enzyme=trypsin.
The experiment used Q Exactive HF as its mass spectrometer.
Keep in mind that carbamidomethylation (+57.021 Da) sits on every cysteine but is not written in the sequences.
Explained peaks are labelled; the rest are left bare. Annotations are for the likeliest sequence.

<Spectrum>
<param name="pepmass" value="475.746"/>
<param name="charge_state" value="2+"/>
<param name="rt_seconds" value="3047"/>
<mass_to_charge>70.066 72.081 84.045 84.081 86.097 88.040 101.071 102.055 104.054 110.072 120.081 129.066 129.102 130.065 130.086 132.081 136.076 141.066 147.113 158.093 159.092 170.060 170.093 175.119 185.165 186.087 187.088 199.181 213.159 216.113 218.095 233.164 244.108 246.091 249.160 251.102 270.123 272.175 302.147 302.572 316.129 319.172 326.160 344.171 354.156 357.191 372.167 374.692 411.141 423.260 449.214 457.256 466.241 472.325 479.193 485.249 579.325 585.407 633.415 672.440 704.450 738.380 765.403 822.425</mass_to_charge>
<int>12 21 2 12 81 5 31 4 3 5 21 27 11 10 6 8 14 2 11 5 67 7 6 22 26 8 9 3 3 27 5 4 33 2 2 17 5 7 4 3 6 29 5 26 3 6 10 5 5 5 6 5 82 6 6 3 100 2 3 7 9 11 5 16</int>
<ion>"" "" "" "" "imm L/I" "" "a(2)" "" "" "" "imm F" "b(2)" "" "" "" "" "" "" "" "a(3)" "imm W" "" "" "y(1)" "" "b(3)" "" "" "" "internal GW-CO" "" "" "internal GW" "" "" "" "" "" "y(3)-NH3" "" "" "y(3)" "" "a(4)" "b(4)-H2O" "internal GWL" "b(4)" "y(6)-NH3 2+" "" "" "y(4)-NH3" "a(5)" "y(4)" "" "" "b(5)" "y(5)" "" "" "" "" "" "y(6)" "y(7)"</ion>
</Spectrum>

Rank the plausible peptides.
GAGWLFGSR
Confidence: 99%

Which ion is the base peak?
What appears at m/z 579.325 is y(5), namely the last 5 residues (LFGSR), charge 1+.

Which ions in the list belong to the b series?
b2, b3, b4 and b5.

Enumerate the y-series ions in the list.
y1, y3, y4, y5, y6 and y7.